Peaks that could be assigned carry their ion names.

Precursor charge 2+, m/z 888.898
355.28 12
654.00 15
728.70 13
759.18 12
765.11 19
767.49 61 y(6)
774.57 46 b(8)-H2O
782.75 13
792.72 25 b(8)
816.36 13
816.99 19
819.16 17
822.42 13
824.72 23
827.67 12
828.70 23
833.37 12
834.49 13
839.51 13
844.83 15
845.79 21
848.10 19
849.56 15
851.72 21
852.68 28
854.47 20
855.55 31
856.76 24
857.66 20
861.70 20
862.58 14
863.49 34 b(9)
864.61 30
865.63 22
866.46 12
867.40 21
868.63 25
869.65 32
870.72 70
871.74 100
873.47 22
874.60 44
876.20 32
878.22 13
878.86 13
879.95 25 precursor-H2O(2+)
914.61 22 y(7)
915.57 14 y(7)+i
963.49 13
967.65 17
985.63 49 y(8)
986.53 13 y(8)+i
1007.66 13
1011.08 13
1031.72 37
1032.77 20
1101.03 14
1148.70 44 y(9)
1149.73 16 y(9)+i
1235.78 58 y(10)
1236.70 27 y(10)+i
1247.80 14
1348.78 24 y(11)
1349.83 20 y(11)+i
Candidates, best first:
1. AGQTALSYAM(ox)NDEFSR, probability 0.90
Elemental formula: C74H113N21O28S | Matched intensity: 31% | Cleavages seen: 6 of 15 | Residues whose order the peaks leave open: A1-A5, N11-R16

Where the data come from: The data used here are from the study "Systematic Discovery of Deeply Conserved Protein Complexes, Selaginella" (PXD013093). In terms of species, the sample is from Selaginella moellendorffii. Recorded for this sample: run type: fraction series; material: green tissue; extract: native protein extract, size exclusion chromatography; fraction: SEC fraction 06. The digest was prepared with trypsin. Acquired on Orbitrap Fusion Lumos. Fragment m/z values are accurate only to about 0.5.